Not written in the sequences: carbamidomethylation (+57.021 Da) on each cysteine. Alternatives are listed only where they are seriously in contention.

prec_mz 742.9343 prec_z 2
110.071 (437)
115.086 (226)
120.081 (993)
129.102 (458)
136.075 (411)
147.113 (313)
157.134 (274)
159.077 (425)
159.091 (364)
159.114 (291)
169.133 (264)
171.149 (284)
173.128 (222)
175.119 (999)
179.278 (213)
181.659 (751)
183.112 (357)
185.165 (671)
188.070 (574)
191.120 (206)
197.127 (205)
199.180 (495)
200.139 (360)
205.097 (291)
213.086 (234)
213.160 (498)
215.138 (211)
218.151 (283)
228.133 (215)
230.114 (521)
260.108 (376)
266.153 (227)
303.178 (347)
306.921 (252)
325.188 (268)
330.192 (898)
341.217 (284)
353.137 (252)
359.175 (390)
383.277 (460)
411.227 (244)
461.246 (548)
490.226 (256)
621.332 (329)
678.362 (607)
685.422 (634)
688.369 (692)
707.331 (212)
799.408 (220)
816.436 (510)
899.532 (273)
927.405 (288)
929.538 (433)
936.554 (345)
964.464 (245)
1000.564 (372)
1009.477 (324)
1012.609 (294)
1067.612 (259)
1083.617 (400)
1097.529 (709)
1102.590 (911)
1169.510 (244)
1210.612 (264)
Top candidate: LLRPVLDEFVQR - secure
Modifications: none; Molecular formula: C68H113N19O18; Precursor error: +2.0 ppm; Share of listed intensity explained: 23%; Backbone bonds with an ion: 6 of 11; Species: Mycobacterium tuberculosis; Observed mass: 1483.854 Da; Residues the ladder does not order: L1-R3, P4-D7
Interpreted peaks:
175.12  y1 +R
303.18  y2 +Q
678.36  y5 +EFV
1102.59  y9
383.28  b3 +LLR
936.55  b8
1083.62  b9 +F
621.33  y10-NH3++
199.18  a2
120.08  Imm-F
Likely interfering peptide: TADVRPGDDVAIVGLGGVGM(ox)AALQGAVSAGAR, 4+, precursor 742.64. Ions: y5 461.25, y9 816.44, b11 1097.53, b12 1210.61

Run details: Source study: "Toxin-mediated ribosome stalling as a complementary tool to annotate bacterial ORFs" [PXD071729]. The biological material was derived from Mycobacterium tuberculosis H37Rv. The digesting enzyme was trypsin. Instrument | Orbitrap Eclipse.